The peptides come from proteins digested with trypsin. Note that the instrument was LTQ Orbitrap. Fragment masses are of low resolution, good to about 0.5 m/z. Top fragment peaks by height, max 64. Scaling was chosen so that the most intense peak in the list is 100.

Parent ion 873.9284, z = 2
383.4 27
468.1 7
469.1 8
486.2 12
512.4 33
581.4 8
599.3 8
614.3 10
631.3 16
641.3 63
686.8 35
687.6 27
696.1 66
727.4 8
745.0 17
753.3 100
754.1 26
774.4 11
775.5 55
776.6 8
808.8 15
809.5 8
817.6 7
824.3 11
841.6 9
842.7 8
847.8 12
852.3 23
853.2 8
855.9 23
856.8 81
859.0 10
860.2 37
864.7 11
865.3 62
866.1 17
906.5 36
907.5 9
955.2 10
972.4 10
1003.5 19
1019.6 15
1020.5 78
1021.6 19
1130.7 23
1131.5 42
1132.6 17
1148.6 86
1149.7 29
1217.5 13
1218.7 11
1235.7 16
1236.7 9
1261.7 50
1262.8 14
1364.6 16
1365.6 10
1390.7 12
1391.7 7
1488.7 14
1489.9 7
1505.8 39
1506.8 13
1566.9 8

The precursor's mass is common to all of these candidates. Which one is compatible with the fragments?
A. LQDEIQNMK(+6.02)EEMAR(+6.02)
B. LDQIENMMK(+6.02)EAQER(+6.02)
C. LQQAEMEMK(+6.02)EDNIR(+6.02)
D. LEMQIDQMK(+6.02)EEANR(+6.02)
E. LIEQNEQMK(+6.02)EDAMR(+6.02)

A. Matched b and y fragment ions: 22 for A, 6 for B, 5 for C, 5 for D and 10 for E.

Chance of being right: 0.99
Fragment ions:
  383.4 y(3)
  468.1 b(4)-H2O
  469.1 b(4)-NH3
  486.2 b(4)
  512.4 y(4)
  581.4 b(5)-H2O
  599.3 b(5)
  631.3 y(10)^2
  641.3 y(5)
  696.1 y(11)^2
  727.4 b(6)
  753.3 y(12)^2
  775.5 y(6)
  776.6 y(6) iso1
  817.6 y(13)^2
  865.3 p-H2O^2
  906.5 y(7)
  907.5 y(7) iso1
  972.4 b(8)
  1003.5 y(8)-NH3
  1020.5 y(8)
  1021.6 y(8) iso1
  1148.6 y(9)
  1149.7 y(9) iso1
  1235.7 b(10)
  1236.7 b(10) iso1
  1261.7 y(10)
  1262.8 y(10) iso1
  1364.6 b(11)
  1365.6 b(11) iso1
  1390.7 y(11)
  1391.7 y(11) iso1
  1488.7 y(12)-NH3
  1505.8 y(12)
  1506.8 y(12) iso1
  1566.9 b(13)